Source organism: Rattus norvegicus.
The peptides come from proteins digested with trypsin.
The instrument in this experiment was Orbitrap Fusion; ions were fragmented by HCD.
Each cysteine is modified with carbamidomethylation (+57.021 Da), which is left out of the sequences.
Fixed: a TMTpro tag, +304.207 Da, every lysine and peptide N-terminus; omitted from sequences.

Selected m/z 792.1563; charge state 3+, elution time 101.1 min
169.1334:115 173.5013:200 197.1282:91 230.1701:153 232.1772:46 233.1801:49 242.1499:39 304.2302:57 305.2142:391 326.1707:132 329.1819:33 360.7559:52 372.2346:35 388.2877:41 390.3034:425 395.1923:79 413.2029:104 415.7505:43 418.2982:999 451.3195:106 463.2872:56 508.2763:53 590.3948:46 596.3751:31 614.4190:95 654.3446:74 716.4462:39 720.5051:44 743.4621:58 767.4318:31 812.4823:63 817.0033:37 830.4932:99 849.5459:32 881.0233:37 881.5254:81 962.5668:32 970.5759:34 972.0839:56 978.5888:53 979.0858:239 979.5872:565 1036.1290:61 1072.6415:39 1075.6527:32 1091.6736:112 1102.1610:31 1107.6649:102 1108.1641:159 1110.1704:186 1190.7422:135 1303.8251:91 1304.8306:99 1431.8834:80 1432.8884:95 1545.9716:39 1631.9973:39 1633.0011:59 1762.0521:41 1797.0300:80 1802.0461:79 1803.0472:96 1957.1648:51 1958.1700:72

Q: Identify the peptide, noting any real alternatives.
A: LPVESIQIVLEELRK
Reliability: 99%

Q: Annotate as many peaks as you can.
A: y1 (451.3195) | y3 (720.5051) | y3 2+ (360.7559) | y4 (849.5459) | y5 (978.5888) | y6 (1091.6736) | y7 (1190.7422) | y8 (1303.8251) | y9 (1431.8834) | y9 2+ (716.4462) | y11 (1631.9973) | y12 2+ (881.0233) | y14 (1957.1648) | y14 2+ (979.0858) | b1 (418.2982) | b3 (614.4190) | b4 (743.4621) | b5 (830.4932) | b14 2+ (962.5668) | y2-NH3 (590.3948) | y14-NH3 2+ (970.5759) | b5-H2O (812.4823) | a1 (390.3034) | int(PV-CO) (169.1334) | int(PV) (197.1282) | int(IQ) (242.1499) | int(PVE) (326.1707) | int(SIQ) (329.1819) | int(PVES) (413.2029) | int(PVESIQ) (654.3446) | cleaved tag (305.2142) | y8 isotope (1304.8306) | y9 isotope (1432.8884) | y11 isotope (1633.0011) | y14 isotope (1958.1700)

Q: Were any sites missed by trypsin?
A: 1 altogether: after R14.

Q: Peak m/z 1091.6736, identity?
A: The signal at m/z 1091.6736 is annotated y6: the last 6 residues (LEELRK), charge 1+.